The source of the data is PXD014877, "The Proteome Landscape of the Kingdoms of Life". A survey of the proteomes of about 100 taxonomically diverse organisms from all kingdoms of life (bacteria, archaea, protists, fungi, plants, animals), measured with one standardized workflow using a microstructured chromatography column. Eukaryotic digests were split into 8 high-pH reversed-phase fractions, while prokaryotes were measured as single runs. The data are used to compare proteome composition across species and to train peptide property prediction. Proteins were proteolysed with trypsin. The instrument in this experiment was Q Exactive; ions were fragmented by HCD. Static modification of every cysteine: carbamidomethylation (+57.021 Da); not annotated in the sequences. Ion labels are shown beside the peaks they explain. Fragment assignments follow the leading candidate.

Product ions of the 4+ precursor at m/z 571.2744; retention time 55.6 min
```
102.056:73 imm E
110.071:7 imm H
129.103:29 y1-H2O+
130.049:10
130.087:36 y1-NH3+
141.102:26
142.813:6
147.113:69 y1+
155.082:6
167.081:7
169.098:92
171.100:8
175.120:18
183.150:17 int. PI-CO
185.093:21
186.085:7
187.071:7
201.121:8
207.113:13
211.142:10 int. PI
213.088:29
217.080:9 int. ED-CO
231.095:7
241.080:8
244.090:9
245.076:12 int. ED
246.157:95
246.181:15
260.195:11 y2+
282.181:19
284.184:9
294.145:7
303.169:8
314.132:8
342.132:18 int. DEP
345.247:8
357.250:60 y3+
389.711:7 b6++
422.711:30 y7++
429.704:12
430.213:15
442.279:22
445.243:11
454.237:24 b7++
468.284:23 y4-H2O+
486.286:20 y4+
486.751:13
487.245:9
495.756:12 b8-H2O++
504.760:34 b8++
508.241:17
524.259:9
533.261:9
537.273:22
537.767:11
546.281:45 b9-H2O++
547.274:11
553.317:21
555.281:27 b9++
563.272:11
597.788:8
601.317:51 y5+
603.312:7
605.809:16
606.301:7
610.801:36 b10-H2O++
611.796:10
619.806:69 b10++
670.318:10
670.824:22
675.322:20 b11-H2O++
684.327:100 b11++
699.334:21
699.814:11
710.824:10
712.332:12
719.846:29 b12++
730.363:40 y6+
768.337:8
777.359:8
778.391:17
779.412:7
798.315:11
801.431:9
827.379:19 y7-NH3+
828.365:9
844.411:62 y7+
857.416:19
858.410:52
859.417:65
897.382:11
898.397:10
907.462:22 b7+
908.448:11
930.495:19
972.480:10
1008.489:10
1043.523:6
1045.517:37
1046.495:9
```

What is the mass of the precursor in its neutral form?
2281.068 Da, found by subtracting 1.00728 from the m/z and multiplying the difference by 4.

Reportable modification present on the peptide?
Modifications to report: none.

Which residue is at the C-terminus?
Residue: lysine (K).

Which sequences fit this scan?
LIREEHETTEEANEDEPIK
Match confidence: very high

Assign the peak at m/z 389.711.
The m/z 389.711 peak is b6++, meaning the first 6 residues (LIREEH), charge 2+.

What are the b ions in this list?
b6, b7, b8, b9, b10, b11 and b12.